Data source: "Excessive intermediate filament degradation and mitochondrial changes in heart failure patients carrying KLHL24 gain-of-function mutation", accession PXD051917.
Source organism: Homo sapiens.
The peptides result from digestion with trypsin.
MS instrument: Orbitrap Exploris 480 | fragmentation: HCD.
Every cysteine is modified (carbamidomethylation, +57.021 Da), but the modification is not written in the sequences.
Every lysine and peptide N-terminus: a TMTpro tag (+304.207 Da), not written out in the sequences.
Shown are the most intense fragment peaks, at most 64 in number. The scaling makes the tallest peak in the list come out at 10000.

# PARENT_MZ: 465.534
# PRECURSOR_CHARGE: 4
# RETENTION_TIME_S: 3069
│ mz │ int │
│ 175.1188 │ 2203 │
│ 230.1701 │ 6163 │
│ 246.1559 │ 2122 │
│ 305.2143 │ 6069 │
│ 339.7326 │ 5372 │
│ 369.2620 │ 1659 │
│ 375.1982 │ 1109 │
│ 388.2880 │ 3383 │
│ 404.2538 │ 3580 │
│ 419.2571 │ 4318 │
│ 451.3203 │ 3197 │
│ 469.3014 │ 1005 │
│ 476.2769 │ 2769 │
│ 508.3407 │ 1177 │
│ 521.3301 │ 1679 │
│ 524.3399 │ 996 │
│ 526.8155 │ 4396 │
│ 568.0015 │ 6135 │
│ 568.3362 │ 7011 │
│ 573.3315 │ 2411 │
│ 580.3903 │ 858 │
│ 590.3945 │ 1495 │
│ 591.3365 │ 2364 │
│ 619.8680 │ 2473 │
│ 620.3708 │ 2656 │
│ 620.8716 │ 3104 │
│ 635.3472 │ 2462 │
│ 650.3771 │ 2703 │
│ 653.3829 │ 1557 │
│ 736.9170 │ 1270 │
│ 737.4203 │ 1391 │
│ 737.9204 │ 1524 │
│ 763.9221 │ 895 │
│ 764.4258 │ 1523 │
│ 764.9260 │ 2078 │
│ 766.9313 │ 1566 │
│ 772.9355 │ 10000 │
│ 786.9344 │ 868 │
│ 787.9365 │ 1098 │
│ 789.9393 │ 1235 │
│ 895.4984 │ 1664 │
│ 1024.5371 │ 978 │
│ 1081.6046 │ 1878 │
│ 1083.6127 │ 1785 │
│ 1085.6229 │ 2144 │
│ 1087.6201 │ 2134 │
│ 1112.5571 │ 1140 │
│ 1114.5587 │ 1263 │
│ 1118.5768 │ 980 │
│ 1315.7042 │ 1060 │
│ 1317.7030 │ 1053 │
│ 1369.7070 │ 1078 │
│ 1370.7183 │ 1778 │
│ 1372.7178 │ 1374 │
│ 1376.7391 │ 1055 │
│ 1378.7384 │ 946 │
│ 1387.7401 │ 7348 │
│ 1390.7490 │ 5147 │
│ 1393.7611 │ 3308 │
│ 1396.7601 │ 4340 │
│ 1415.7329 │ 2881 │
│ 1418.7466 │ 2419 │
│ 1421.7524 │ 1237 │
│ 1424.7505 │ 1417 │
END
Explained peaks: tag ion (305.2143); y3 2+ (339.7326); b1 2+ (369.2620); y4 2+ (404.2538); y1 (451.3203); b3 2+ (469.3014); b4 2+ (526.8155); y2-NH3 (590.3945); b5 2+ (591.3365)
Interpretation: KAEDEARK, probability 90%
Mods: only the fixed ones
Calculated monoisotopic mass: 1858.1094 Da
Cleavages seen: 5 of 7
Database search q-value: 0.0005
Protein match: Troponin T, cardiac muscle (TNNT2, P45379)
Neutral mass: 1858.107 Da